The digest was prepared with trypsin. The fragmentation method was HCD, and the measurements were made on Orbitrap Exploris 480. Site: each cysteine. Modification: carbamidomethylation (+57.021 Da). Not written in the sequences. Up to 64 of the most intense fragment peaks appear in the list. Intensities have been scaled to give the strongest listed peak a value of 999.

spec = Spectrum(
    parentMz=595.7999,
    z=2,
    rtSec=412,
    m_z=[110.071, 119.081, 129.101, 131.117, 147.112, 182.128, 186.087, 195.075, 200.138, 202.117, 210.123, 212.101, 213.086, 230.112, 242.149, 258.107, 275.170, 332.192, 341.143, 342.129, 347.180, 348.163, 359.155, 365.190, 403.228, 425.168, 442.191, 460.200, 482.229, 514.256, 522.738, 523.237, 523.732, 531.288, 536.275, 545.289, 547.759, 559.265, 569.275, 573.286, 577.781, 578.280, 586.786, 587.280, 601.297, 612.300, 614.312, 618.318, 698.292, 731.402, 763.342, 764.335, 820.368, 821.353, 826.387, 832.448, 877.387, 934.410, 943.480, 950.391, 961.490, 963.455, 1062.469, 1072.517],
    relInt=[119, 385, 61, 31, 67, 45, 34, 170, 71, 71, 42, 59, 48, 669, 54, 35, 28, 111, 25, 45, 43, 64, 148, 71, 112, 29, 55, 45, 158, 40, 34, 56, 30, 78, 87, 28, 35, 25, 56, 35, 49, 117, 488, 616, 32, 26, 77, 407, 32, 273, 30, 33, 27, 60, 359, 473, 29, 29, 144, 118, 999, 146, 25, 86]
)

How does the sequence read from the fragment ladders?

Precursor m/z 595.7999 at 2+ works out to 1189.585 Da neutral mass.

y series, C-terminal residue first, counted from water plus a proton (19.018):
y1 147.112: +128.094 = K
y2 275.170: +128.058 = Q
y3 332.192: +57.022 = G
y4 403.228: +71.036 = A
y5 531.288: +128.060 = Q
y6 618.318: +87.030 = S
y7 731.402: +113.084 = L/I
y8 832.448: +101.046 = T
y9 961.490: +129.042 = E
Beyond the last y ion, up to the whole peptide (MH+): 229.10 = a gap that could be Q + T

b ions, from the N-terminus, starting at a proton (1.007):
b2 230.112: +229.105 = a gap that could be Q + T
b3 359.155: +129.043 = E
b4 460.200: +101.045 = T
b5 573.286: +113.086 = L/I

From these steps alone: [229.105]ETLSQAGQK. Any L could be I.

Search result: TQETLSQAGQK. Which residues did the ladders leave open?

229.105 = TQ (calculated 229.106)
The whole peptide comes to 1189.594 Da, against 1189.585 measured.

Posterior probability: 99%
Annotated peaks: y(1)-H2O 129.101, y(1) 147.112, internal GQ 186.087, a(2) 202.117, b(2)-H2O 212.101, b(2)-NH3 213.086, b(2) 230.112, internal QE 258.107, y(2) 275.170, y(3) 332.192, b(3)-H2O 341.143, b(3)-NH3 342.129, b(3) 359.155, y(4) 403.228, b(4)-H2O 442.191, b(4) 460.200, y(5)-NH3 514.256, y(5) 531.288, y(10)-H2O(2+) 536.275, a(5) 545.289, b(5) 573.286, y(6)-NH3 601.297, y(6) 618.318, y(7) 731.402, y(8) 832.448, y(9)-H2O 943.480, y(9) 961.490, y(10)-NH3 1072.517
Further peaks fit a co-eluting peptide: SGGGGGGGGSSWGGR (2+, m/z 596.75): y(8) 763.342, y(9) 820.368, y(10) 877.387, y(11) 934.410